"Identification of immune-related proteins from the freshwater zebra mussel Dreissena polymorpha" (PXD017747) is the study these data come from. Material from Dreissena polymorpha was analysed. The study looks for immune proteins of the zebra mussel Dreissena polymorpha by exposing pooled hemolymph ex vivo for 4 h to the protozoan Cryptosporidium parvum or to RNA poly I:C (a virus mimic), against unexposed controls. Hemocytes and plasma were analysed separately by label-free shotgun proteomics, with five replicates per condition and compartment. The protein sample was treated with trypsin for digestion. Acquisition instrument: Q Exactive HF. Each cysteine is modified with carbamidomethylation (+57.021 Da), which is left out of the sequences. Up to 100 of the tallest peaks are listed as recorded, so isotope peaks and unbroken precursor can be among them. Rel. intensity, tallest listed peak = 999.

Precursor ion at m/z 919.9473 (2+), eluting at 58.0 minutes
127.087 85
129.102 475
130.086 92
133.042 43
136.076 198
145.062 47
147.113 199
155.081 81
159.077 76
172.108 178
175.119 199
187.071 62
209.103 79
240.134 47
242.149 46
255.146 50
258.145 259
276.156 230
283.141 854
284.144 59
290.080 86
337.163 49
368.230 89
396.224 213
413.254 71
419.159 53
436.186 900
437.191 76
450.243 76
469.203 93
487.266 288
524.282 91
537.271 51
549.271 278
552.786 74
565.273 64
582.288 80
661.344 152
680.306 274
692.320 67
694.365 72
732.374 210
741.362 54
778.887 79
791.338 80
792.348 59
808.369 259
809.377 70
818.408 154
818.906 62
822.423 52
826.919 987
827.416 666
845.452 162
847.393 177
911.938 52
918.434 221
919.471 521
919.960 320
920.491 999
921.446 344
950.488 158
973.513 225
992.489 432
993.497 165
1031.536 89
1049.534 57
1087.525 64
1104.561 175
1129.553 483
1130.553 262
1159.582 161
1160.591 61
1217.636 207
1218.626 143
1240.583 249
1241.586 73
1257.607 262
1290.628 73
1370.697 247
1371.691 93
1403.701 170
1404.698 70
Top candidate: GEPGQIQHAIQMICEK, probability 0.99
Modifications: only the fixed ones
Chemical formula: C77H127N23O25S2
Mass error: -0.8 ppm
Intensity explained: 66%
Bonds covered: 11 of 15
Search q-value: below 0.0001
Precursor neutral mass: 1837.880 Da
Order taken from the database: G1-E2, P3-Q5, A9-I10
Fragment ions:
826.92  y(14)++
436.19  y(3)+
283.14  internal PGQ
827.42  y(14)++ 13C
1129.55  y(9)+
129.10  y(1)-H2O+
992.49  y(8)+
549.27  y(4)+
680.31  y(5)+
1257.61  y(10)+
1130.55  y(9)+ 13C
258.15  y(2)-H2O+
808.37  y(6)+
1240.58  y(10)-NH3+
1370.70  y(11)+
276.16  y(2)+
396.22  internal PGQI
147.11  y(1)+
847.39  b(8)+
1403.70  b(13)+
993.50  y(8)+ 13C
1159.58  b(11)+
818.41  y(14)-NH3++
661.34  internal PGQIQH
1371.69  y(11)+ 13C
469.20  b(5)+
130.09  y(1)-NH3+
524.28  internal PGQIQ
1031.54  b(10)+
290.08  internal CE
127.09  internal PG-CO
155.08  internal PG
582.29  b(6)+
791.34  y(6)-NH3+
209.10  internal HA
450.24  internal IQHA
437.19  y(3)+ 13C
159.08  a(2)+
1290.63  b(12)+
1241.59  y(10)-NH3+ 13C
809.38  y(6)+ 13C
1404.70  b(13)+ 13C
565.27  y(9)++
187.07  b(2)+
818.91  y(14)-NH3++ 13C
1160.59  b(11)+ 13C
792.35  y(6)-NH3+ 13C
284.14  internal PGQ 13C
741.36  y(12)-NH3++
419.16  y(3)-NH3+
337.16  internal QHA
242.15  internal QI
133.04  imm C(cam)